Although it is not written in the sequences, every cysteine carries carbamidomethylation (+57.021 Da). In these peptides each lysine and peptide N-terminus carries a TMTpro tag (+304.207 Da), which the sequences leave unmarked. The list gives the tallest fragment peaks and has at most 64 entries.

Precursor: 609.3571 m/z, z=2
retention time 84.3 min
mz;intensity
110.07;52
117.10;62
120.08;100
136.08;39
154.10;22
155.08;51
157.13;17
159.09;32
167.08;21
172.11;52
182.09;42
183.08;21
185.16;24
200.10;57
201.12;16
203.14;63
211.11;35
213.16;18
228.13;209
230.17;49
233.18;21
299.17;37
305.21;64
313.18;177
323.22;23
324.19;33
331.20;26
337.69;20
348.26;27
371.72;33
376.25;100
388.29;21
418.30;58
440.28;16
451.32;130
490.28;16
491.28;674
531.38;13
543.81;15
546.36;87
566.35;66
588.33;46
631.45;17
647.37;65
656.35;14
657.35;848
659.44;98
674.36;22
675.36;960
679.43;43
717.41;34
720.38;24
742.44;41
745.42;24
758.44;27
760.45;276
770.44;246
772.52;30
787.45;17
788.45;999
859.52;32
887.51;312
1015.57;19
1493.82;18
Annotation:
m/z 203.14: y2 +AL
m/z 331.20: y3 +Q
m/z 376.25: b1 +A
m/z 491.28: b2 +D
m/z 588.33: b3 +P
m/z 675.36: b4 +S
m/z 788.45: b5 +I
m/z 887.51: b6 +V
m/z 1015.57: b7 +Q
m/z 657.35: b4-H2O
m/z 770.44: b5-H2O
m/z 348.26: a1
m/z 647.37: a4
m/z 760.45: a5
m/z 859.52: a6
m/z 172.11: internal-QA-CO
m/z 185.16: internal-IV-CO
m/z 200.10: internal-QA
m/z 201.12: internal-SI
m/z 213.16: internal-IV
m/z 228.13: internal-VQ
m/z 299.17: internal-VQA
m/z 305.21: cleaved tag
Suggested sequence: ADPSIVQAL 0.99
Modifications: only the fixed ones | Chemical formula: C48[13C]7H93N11[15N]2O17 | Calculated monoisotopic mass: 1216.6988 Da | Error: +0.7 ppm | Matched intensity: 75% | Bonds covered: 7 of 8 | Protein: Neuronal calcium sensor 1 (Ncs1, P62168) | Residues: 175-183 | Species: Rattus norvegicus | Termini: one end was not made by the enzyme | Stretches of unproven order: A8-L9

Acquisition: The analysed material came from Rattus norvegicus. Recorded for this sample: material: hippocampus; time: young adult (8 weeks old at start); tmt mix: ethanol gavage and water gavage rats; fraction: 19. Digestion was done with trypsin. Note that the instrument was Q Exactive HF.